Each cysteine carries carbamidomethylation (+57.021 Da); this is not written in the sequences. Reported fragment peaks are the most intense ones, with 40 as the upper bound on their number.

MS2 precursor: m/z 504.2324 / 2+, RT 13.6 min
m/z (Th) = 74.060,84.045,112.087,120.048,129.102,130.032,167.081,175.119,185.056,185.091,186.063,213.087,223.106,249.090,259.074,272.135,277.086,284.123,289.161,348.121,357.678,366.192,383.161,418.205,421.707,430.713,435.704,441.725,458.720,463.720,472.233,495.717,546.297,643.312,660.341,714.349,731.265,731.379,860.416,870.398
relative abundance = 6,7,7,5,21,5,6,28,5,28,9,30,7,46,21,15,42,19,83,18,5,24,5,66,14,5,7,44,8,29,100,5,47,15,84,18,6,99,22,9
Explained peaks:
175.119,y1
289.161,y2
418.205,y3
546.297,y4
660.341,y5
731.379,y6
366.192,y6^2
860.416,y7
430.713,y7^2
277.086,b2
348.121,b3
272.135,y2-NH3
643.312,y5-NH3
714.349,y6-NH3
357.678,y6-NH3^2
421.707,y7-H2O^2
213.087,b2-CH4SO
259.074,b2-H2O
284.123,b3-CH4SO
120.048,a1
249.090,a2
472.233,parent-CH4SO^2
495.717,parent-NH3^2
84.045,immonium E-H2O
112.087,immonium R-NH3
Sequence: M(ox)EANKENR, probability 0.99
Elemental formula: C38H66N14O16S | Theoretical neutral mass: 1006.4502 Da | Precursor error: +0.1 ppm | Explained intensity: 81% | Bonds covered: 7 of 7 | Order taken from the database: none

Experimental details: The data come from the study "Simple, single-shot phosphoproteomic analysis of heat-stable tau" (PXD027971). The study's record names Macaca mulatta and Rattus norvegicus. The sample: material: dorsolateral prefrontal cortex; time: 19.5 years of age; age group: aged, low tau phosphorylation; extract: heat-stable fraction, total lysate (unenriched). Digestion protease: trypsin. The instrument in this experiment was Q Exactive.